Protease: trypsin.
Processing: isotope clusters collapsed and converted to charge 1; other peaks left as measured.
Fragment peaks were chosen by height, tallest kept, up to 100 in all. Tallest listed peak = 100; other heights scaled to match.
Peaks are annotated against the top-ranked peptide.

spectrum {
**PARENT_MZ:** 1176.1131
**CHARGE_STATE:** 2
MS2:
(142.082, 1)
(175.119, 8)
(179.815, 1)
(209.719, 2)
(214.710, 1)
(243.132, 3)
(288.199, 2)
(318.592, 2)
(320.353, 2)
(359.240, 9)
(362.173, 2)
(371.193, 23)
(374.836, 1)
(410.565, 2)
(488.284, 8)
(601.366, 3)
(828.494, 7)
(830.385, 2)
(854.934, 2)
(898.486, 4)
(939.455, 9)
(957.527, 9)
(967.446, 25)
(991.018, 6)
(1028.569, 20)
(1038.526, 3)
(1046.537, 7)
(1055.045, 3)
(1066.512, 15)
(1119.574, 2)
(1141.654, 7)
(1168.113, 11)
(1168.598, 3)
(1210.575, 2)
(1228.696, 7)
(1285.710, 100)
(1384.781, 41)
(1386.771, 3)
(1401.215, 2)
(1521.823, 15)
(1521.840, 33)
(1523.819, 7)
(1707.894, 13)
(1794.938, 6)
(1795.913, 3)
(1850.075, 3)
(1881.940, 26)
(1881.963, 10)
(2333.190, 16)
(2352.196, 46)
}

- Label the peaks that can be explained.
  * 175.119 = y1
* 243.132 = b2
* 288.199 = y2
* 359.240 = y3
* 371.193 = b3
* 488.284 = y4
* 601.366 = y5
* 828.494 = y7
* 830.385 = b8
* 939.455 = a9
* 957.527 = y8
* 967.446 = b9
* 991.018 = y19 2+
* 1028.569 = y9
* 1038.526 = a10
* 1046.537 = y20-NH3 2+
* 1055.045 = y20 2+
* 1066.512 = b10
* 1119.574 = y21 2+
* 1141.654 = y10
* 1210.575 = b12
* 1228.696 = y11
* 1285.710 = y12
* 1384.781 = y13
* 1521.840 = y14
* 1707.894 = y16
* 1794.938 = y17
* 1881.963 = y18

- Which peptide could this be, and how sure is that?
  {"LEQVSSGEHVGSLAENLLEALR": "99%"}

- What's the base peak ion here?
  The annotation at m/z 1285.710 is y12, which stands for the last 12 residues (GSLAENLLEALR), charge 1+.

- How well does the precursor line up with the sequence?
  The calculated m/z is 1176.1137, so the error is -0.5 ppm.

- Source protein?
  Protein purity of essence isoform X1 (LOC118262946, A0A9R0DUV4, Spodoptera frugiperda), residues 4842 to 4863; number of other genes with the same peptide: 2.

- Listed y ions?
  y1, y2, y3, y4, y5, y7, y8, y9, y10, y11, y12, y13, y14, y16, y17, y18, y19, y20 and y21.